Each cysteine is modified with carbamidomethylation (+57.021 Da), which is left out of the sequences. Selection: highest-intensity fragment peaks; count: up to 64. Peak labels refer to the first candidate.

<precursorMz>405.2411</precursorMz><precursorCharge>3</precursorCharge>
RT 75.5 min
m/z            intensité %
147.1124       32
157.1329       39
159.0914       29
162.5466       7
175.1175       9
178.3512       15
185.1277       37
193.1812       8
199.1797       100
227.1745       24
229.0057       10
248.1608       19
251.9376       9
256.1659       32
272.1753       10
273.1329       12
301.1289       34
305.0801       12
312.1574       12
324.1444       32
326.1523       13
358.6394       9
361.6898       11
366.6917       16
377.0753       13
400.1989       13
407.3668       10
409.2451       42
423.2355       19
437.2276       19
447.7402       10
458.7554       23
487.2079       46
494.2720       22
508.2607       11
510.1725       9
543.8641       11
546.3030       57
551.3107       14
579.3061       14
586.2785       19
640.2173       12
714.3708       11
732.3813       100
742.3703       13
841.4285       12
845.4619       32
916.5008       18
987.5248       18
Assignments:
147.1124  y1
409.2451  y3
546.3030  y4
732.3813  y5
366.6917  y5++
845.4619  y6
423.2355  y6++
916.5008  y7
458.7554  y7++
987.5248  y8
494.2720  y8++
227.1745  b2
199.1797  a2
157.1329  int. IA-CO
185.1277  int. IA
256.1659  int. IAA
273.1329  int. HY-CO
301.1289  int. HY
324.1444  int. WH
400.1989  int. HYV
437.2276  int. IWH
487.2079  int. WHY
586.2785  int. WHYV
159.0914  Imm-W
Peptide call: IIAAIWHYVK
Confidence: 99%
Also possible: none close
Precursor error: -0.4 ppm; Explained intensity: 74%; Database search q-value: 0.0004; Observed mass: 1212.701 Da; Order taken from the database: Y8-V9

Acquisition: Material from Arabidopsis thaliana was analysed. Digest: trypsin.